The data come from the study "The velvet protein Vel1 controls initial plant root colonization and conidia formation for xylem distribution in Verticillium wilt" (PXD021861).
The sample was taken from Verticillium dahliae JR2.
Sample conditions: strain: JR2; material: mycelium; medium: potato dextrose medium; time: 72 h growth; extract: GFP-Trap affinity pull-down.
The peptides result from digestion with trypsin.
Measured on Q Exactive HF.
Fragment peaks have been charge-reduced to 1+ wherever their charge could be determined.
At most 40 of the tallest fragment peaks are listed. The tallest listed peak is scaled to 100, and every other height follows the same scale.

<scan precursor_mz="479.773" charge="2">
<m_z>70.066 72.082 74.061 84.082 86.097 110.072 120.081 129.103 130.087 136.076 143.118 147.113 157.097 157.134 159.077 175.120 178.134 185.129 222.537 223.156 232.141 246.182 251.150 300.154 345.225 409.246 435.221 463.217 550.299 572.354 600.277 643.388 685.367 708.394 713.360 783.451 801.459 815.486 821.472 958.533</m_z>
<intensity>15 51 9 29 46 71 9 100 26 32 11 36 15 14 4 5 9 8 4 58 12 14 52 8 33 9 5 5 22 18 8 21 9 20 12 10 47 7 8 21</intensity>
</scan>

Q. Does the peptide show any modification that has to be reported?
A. The answer is no.

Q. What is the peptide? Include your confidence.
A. HLLADYVK (confidence 99%)

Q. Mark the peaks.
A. 72.082 imm V | 84.082 imm K-NH3 | 86.097 imm L/I | 110.072 imm H | 129.103 y1-H2O | 130.087 y1-NH3 | 136.076 imm Y | 147.113 y1 | 157.134 internal LA-CO | 185.129 internal LA | 223.156 a2 | 246.182 y2 | 251.150 b2 | 300.154 internal LAD | 409.246 y3 | 463.217 internal LADY | 550.299 b5 | 685.367 a6 | 708.394 y6 | 713.360 b6 | 821.472 y7 | 958.533 prec

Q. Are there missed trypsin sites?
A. Missed sites: 0.

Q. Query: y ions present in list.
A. y1, y2, y3, y6 and y7.

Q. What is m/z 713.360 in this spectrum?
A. m/z 713.360 is b6: the first 6 residues (HLLADY), charge 1+.